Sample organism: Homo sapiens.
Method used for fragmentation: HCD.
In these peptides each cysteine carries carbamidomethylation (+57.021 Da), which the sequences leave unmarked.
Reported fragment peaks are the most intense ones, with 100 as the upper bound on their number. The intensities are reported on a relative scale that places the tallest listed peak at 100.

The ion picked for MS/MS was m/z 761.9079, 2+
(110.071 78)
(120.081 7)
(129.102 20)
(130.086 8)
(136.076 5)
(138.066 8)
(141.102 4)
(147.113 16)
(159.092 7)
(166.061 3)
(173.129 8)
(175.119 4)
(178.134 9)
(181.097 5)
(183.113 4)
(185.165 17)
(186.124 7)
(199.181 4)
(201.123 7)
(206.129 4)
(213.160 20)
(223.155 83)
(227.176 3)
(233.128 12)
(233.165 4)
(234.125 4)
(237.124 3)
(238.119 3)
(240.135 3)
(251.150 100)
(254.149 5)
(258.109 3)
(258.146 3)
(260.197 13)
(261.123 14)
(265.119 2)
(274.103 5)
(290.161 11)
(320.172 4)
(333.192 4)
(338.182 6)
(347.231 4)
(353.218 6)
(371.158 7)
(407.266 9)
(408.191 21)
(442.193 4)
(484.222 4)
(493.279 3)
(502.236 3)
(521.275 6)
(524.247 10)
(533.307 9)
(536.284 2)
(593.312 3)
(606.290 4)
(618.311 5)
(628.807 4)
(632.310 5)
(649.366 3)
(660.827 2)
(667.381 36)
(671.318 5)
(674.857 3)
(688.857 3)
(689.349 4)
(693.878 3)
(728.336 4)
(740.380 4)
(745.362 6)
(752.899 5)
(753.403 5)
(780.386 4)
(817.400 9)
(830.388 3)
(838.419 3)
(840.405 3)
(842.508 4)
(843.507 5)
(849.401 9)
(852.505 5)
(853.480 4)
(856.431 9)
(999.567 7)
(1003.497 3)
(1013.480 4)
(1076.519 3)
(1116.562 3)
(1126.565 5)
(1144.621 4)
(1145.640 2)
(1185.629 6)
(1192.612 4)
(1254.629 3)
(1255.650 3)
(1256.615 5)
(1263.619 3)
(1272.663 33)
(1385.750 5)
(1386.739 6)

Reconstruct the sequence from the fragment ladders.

Charge 2+ and m/z 761.9079 put the neutral mass of the precursor at 1521.801 Da.

y ions in order from the C-terminus, measured from water plus a proton (19.018):
y1 147.113: +128.095 = K
y2 260.197: +113.084 = L/I
y3 407.266: +147.069 = F
y5 667.381: +260.115 = a gap that could be L/I + M(+15.99), or P + Y
y7 852.505: +185.124 = a gap that could be G + K
y8 999.567: +147.062 = F
y ion 1185.629: +186.062 = a gap that could be W, or A + D, or E + G
y ion 1272.663: +87.034 = S
y ion 1385.750: +113.087 = L/I
From the final y ion to the whole peptide (MH+): 137.06 = H

b ladder from the N-terminus, baseline proton = 1.007:
b2 251.150: +250.143 = a gap that could be H + L/I
b3 338.182: +87.032 = S
b ion 524.247: +186.065 = a gap that could be W, or A + D, or E + G
b ion 671.318: +147.071 = F
b ion 728.336: +57.018 = G
b ion 856.431: +128.095 = K
b ion 1263.619: +407.188 = a gap (residues unknown)
Subtracting water and the last b ion from MH+: 241.18 = a gap that could be K + L/I

Combined: HLS(186.065 Da)FGK(260.115 Da)FLK. These steps give only the mass of each gap. Leu and Ile weigh the same, so both are written L.

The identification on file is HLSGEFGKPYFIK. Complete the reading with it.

- GE: calculated 186.064, observed 186.065
- PY: calculated 260.116, observed 260.115
Total: 1521.798 Da calculated, 1521.801 Da from the precursor.

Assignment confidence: 99%
Assigned peaks:
110.071,immonium H
120.081,immonium F
129.102,y1-H2O
130.086,y1-NH3
136.076,immonium Y
147.113,y1
173.129,internal LS-CO
183.113,internal LS-H2O
186.124,internal GK
201.123,internal LS
223.155,a2
233.128,internal PY-CO
240.135,internal LSG-H2O
251.150,b2
258.146,internal LSG
260.197,y2
261.123,internal PY
274.103,internal SGE
320.172,b3-H2O
333.192,internal FGK
338.182,b3
407.266,y3
408.191,internal PYF
521.275,internal PYFI
524.247,b5
536.284,internal KPYF
632.310,b11²⁺
667.381,y5
671.318,b6
688.857,b12²⁺
728.336,b7
752.899,precursor-H2O²⁺
753.403,precursor-H2O²⁺+i
838.419,b8-H2O
852.505,y7
856.431,b8
999.567,y8
1185.629,y10
1263.619,b11
1272.663,y11
1385.750,y12